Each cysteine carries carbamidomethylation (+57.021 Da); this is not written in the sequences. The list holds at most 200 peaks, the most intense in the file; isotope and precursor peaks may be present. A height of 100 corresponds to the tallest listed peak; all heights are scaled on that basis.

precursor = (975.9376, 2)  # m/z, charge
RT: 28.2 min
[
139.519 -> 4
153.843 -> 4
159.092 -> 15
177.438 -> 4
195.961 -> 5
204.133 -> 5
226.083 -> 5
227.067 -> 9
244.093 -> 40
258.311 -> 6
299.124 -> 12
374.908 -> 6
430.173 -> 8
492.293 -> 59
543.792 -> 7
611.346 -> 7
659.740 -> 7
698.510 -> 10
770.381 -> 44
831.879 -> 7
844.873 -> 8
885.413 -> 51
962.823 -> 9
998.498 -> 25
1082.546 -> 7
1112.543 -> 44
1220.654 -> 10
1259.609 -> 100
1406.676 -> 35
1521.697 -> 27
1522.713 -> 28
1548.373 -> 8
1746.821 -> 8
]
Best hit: DQWDFFNLDYDGFIR (0.99)
Monoisotopic mass: 1949.8584 Da
Bond coverage: 9 of 14
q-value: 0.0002
From protein: Methionine--tRNA ligase (metG, P56127)
Organism: Helicobacter pylori
Order taken from the database: D1-Q2, Y10-D11, G12-R15
Labelled peaks:
y4 492.293
y6 770.381
y7 885.413
y8 998.498
y9 1112.543
y10 1259.609
y11 1406.676
y12 1521.697
b2 244.093
b3 430.173
b2-H2O 226.083
b2-NH3 227.067
imm. W 159.092
y12 iso1 1522.713

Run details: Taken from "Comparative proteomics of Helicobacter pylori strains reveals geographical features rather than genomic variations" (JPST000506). Proteins were proteolysed with trypsin.